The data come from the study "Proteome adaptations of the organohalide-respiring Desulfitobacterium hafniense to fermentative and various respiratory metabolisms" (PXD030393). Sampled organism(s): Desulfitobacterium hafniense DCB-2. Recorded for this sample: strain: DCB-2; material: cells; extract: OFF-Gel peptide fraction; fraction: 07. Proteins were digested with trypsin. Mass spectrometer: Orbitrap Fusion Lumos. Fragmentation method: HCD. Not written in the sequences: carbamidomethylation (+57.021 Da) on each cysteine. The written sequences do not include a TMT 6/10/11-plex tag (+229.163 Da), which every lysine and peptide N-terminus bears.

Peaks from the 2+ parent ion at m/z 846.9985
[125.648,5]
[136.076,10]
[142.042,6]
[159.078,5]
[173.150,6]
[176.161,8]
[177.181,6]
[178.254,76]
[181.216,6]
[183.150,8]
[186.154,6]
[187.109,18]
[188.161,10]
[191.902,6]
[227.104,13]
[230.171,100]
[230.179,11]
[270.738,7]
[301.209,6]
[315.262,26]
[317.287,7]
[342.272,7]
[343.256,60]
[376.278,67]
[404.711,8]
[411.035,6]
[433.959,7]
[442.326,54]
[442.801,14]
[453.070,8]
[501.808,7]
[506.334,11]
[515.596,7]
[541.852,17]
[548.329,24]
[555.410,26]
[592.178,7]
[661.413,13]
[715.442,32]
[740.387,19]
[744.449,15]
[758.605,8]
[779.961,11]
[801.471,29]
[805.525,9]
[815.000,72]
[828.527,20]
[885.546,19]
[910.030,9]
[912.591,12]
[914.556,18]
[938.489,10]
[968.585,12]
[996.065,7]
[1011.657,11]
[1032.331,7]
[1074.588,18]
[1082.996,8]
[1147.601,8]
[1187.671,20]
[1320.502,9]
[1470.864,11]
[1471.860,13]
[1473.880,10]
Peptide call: LVLCLGM(ox)LGDK
Confidence: secure
Elemental formula: C69[13C]8H135N15[15N]2O20S2
Monoisotopic mass: 1691.9720 Da
Precursor mass error: +6.2 ppm
From protein: tetrahydrofolate synthase (Dhaf_4360, B8FVG3)
Location: 360-370
Measured neutral mass: 1691.982 Da
Stretches of unproven order: G9-D10
Fragment matches: cleaved tag at 230.17, a1 at 315.26, b1 at 343.26, y1 at 376.28, b2 at 442.33, y3 at 548.33, b3 at 555.41, y4 at 661.41, b4 at 715.44, y5-CH4SO at 744.45, y6-CH4SO at 801.47, precursor-CH4SO^2 at 815.00, b5 at 828.53, b6 at 885.55, y7-CH4SO at 914.56, b7-CH4SO at 968.59, y8-CH4SO at 1074.59, y9-CH4SO at 1187.67